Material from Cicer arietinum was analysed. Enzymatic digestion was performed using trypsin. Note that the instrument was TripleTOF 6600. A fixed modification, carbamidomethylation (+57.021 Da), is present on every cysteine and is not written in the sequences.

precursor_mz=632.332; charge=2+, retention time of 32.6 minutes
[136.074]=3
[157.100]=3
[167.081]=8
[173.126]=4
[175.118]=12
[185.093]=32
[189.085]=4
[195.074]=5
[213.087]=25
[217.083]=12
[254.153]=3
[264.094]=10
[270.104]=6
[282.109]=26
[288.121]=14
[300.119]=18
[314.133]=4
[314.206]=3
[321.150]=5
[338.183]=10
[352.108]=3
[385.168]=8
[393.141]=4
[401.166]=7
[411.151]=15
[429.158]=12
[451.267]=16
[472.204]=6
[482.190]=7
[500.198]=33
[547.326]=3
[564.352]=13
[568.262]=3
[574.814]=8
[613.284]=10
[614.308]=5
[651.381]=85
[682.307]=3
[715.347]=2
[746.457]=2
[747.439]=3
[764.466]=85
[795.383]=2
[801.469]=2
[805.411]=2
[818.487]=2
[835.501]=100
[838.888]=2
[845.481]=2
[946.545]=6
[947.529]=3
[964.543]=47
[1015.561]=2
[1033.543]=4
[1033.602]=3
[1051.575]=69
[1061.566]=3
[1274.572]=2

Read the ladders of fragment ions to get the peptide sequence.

The uncharged mass of the precursor at m/z 632.332 (2+) is 1262.649 Da.

y ions: C-terminus first, starting mass water plus a proton (19.018):
y1 175.118: +156.100 = R
y2 338.183: +163.065 = Y
y3 451.267: +113.084 = L/I
y4 564.352: +113.085 = L/I
y5 651.381: +87.029 = S
y6 764.466: +113.085 = L/I
y7 835.501: +71.035 = A
y8 964.543: +129.042 = E
y9 1051.575: +87.032 = S
Between the last y ion and the whole peptide (MH+): 212.08 = tentatively D + P, order unknown

b series, read from the N-terminus, starting from a proton (1.007):
b2 213.087: +212.080 = tentatively D + P, order unknown
b3 300.119: +87.032 = S
b4 429.158: +129.039 = E
b5 500.198: +71.040 = A
b6 613.284: +113.086 = L/I

From these steps alone: [gap 212.080]SEALSLLYR. L is written for L/I.

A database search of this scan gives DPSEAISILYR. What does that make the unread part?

212.080: DP, 212.080 by calculation
The whole peptide comes to 1262.651 Da, against 1262.649 measured.

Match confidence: 99%
Peak labels: 175.118 = y1, 338.183 = y2, 451.267 = y3, 564.352 = y4, 651.381 = y5, 764.466 = y6, 835.501 = y7, 964.543 = y8, 1051.575 = y9, 574.814 = y10++, 213.087 = b2, 300.119 = b3, 429.158 = b4, 500.198 = b5, 613.284 = b6, 321.150 = y2-NH3, 547.326 = y4-NH3, 746.457 = y6-H2O, 747.439 = y6-NH3, 818.487 = y7-NH3, 946.545 = y8-H2O, 947.529 = y8-NH3, 195.074 = b2-H2O, 282.109 = b3-H2O, 411.151 = b4-H2O, 482.190 = b5-H2O, 682.307 = b7-H2O, 795.383 = b8-H2O, 185.093 = a2, 401.166 = a4, 472.204 = a5, 189.085 = internal-SE-CO, 217.083 = internal-SE, 288.121 = internal-SEA, 314.133 = internal-PSE, 314.206 = internal-ISI, 136.074 = imm. Y